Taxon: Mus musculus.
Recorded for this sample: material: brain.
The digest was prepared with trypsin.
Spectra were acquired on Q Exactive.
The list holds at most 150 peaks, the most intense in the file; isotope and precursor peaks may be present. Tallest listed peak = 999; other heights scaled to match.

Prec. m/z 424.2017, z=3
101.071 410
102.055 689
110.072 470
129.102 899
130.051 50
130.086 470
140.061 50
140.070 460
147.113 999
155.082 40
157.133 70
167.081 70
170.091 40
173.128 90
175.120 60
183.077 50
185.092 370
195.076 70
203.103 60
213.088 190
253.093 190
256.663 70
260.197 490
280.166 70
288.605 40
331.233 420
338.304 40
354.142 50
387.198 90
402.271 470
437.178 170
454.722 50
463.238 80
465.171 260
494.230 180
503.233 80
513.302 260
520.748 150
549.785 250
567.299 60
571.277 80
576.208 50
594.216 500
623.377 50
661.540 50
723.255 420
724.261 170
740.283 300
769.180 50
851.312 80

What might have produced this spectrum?
ETDHEEQAALK - near certain

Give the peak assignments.
101.071 -> Q immonium, 102.055 -> a1, 110.072 -> H immonium, 129.102 -> y1-18, 130.086 -> y1-17, 147.113 -> y1, 203.103 -> a2, 213.088 -> b2-18, 253.093 -> internal-DH, 260.197 -> y2, 331.233 -> y3, 354.142 -> internal-TDH, 402.271 -> y4, 454.722 -> y8-17(2+), 463.238 -> y8(2+), 465.171 -> b4-18, 513.302 -> y5-17, 520.748 -> y9(2+), 571.277 -> y10(2+), 594.216 -> b5-18, 723.255 -> b6-18, 724.261 -> b6-18+i, 851.312 -> b7-18

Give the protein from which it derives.
Potassium voltage-gated channel subfamily A member 5 (Kcna5, Q61762), residues 515 to 525.